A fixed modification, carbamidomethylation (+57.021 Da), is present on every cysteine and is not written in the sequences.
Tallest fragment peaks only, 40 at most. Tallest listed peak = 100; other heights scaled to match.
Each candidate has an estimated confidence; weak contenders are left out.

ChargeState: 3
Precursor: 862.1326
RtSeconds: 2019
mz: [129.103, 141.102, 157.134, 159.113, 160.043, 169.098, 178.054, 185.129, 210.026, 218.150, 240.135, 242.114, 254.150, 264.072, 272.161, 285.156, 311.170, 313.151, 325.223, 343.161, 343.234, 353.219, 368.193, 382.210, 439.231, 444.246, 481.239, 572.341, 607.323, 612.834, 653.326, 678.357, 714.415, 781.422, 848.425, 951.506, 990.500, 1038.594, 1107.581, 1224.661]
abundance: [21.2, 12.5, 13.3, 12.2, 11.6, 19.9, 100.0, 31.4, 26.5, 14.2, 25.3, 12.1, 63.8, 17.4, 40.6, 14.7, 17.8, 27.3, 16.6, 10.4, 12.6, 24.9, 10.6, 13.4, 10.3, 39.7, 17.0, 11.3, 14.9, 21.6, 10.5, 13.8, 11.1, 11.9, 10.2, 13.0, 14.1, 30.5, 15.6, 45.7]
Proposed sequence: LASVPSGAPAAGPAAAAPAAAAEAAKPEAK, 90%
Modified residues: none
Chemical formula: C113H186N32O37
Share of listed intensity explained: 62%
Cleavages seen: 9 of 29
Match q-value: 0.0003
From protein: Large ribosomal subunit protein P2 (BOX15_Mlig002575g3, A0A267EDL6)
Residues: 61-90
Residues the ladder does not order: L1-A2, P5-A8, P9-A17, P18-E23, P27-E28, A29-K30
Assignments: 129.10 y(1)-H2O | 141.10 int. AP-CO | 157.13 a(2) | 169.10 int. AP | 185.13 b(2) | 218.15 y(2) | 240.14 int. APA | 242.11 int. PSG | 254.15 b(3)-H2O | 272.16 b(3) | 285.16 int. AAAA | 311.17 int. APAA | 313.15 int. PSGA | 343.16 int. AAAE | 353.22 b(4)-H2O | 382.21 int. PAAAA | 444.25 y(4) | 481.24 int. PSGAPA | 572.34 y(5) | 612.83 y(13)²⁺ | 714.42 y(7) | 951.51 y(22)²⁺ | 1107.58 y(26)²⁺ | 1224.66 y(13)

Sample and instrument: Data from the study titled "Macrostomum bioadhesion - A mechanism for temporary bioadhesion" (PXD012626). The sample analysed here came from Macrostomum lignano. Sample conditions: strain: DV1; material: tail tissue; extract: deglycosylated. The sample was digested using trypsin. Instrument used: Q Exactive. Fragmentation used: HCD.